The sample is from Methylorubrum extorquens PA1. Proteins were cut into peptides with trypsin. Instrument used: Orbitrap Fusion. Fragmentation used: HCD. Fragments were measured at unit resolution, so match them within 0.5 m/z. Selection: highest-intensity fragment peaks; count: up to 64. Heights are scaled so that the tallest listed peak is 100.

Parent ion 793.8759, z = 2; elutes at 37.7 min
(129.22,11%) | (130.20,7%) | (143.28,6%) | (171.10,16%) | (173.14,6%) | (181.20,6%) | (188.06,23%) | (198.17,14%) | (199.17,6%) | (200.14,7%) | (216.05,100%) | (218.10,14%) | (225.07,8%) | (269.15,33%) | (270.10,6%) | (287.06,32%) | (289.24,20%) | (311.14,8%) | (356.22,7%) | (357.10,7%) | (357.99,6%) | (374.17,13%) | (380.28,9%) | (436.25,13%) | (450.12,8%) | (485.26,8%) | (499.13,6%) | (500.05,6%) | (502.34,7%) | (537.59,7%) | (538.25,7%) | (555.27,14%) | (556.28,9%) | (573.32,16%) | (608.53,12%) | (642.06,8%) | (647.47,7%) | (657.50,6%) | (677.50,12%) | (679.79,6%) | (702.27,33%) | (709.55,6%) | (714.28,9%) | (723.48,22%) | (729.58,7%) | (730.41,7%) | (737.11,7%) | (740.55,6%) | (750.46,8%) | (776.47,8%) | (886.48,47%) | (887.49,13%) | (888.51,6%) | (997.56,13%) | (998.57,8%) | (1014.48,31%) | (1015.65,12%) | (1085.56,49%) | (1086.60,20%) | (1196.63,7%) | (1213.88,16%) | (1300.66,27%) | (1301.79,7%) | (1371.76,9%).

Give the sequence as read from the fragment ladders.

The precursor is at m/z 793.8759, its charge is 2+, and its neutral mass is 1585.737 Da.

y series | from C-terminus | start H2O + H+ (19.018):
y2 218.10: +199.08 = possibly A + K/Q
y3 289.24: +71.14 = A
y4 436.25: +147.01 = F
y6 608.53: +172.28 = possibly A + T, or D + G
y7 723.48: +114.95 = D
y8 886.48: +163.00 = Y
y9 1014.48: +128.00 = K/Q
y10 1085.56: +71.08 = A
y12 1300.66: +215.10 = possibly K/Q + S, or N + T
y13 1371.76: +71.10 = A
Whole peptide (MH+) minus the last y ion: 214.98 = possibly K/Q + S, or N + T

b ladder (N-terminus first), start = proton (1.007):
b2 216.05: +215.04 = possibly K/Q + S, or N + T
b3 287.06: +71.01 = A
b4 374.17: +87.11 = S
b5 502.34: +128.17 = K/Q
b6 573.32: +70.98 = A

The steps fix [215.04]AS(K/Q)A(K/Q)YD[172.28]FA[199.08], where a mass stands for residues that they leave open.

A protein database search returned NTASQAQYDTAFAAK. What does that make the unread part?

Gap 215.04 -> NT (215.091)
Gap 172.28 -> TA (172.085)
Gap 199.08 -> AK (199.132)
Peptide mass: 1585.737 Da (calculated).

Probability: 0.99
Peak identities: y1-H2O at 129.22; a2 at 188.06; b2-H2O at 198.17; y2-H2O at 200.14; b2 at 216.05; y2 at 218.10; b3-H2O at 269.15; b3 at 287.06; y3 at 289.24; b4-H2O at 356.22; b4-NH3 at 357.10; b4 at 374.17; y4 at 436.25; b5-NH3 at 485.26; b5 at 502.34; b6-H2O at 555.27; b6 at 573.32; y6 at 608.53; y13-H2O²⁺ at 677.50; y7 at 723.48; y14²⁺ at 737.11; y8 at 886.48; y8 iso1 at 887.49; y9-NH3 at 997.56; y9-NH3 iso1 at 998.57; y9 at 1014.48; y9 iso1 at 1015.65; y10 at 1085.56; y10 iso1 at 1086.60; y11-NH3 at 1196.63; y12 at 1300.66; y12 iso1 at 1301.79; y13 at 1371.76